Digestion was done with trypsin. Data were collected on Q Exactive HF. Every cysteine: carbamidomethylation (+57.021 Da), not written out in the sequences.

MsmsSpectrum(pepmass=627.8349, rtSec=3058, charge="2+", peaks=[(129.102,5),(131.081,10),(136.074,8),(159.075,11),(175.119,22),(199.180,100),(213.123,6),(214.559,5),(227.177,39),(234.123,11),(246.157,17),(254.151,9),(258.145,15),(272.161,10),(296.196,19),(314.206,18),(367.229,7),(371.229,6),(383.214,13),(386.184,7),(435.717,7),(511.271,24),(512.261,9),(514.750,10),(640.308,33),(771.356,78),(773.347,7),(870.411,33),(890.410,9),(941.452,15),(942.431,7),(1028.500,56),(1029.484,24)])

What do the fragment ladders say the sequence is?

The precursor is at m/z 627.8349, its charge is 2+, and its neutral mass is 1253.655 Da.

y ions: C-terminus first, starting mass water plus a proton (19.018):
y1 175.119: +156.101 = R
y2 246.157: +71.038 = A
y3 383.214: +137.057 = H
y4 511.271: +128.057 = Q
y5 640.308: +129.037 = E
y6 771.356: +131.048 = M
y7 870.411: +99.055 = V
y8 941.452: +71.041 = A
y9 1028.500: +87.048 = S
Step from the last y ion to MH+: 226.16 = perhaps L/I + L/I

Starting from a proton (1.007), the b series reads from the N-terminus:
b2 227.177: +226.170 = perhaps L/I + L/I
b3 314.206: +87.029 = S

Partial sequence: <226.170>SAVMEQHAR.

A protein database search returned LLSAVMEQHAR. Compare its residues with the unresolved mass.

226.170: LL, 226.168 by calculation
Its calculated mass is 1253.655 Da, and the precursor gives 1253.655.

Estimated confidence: 0.99
Labelled peaks: [(175.12, "y1"), (246.16, "y2"), (383.21, "y3"), (511.27, "y4"), (640.31, "y5"), (771.36, "y6"), (386.18, "y6^2"), (870.41, "y7"), (435.72, "y7^2"), (941.45, "y8"), (1028.50, "y9"), (514.75, "y9^2"), (227.18, "b2"), (314.21, "b3"), (296.20, "b3-H2O"), (367.23, "b4-H2O"), (199.18, "a2"), (131.08, "internal SA-CO"), (159.08, "internal SA"), (254.15, "internal LSA-H2O"), (258.15, "internal SAV"), (272.16, "internal LSA"), (371.23, "internal LSAV")]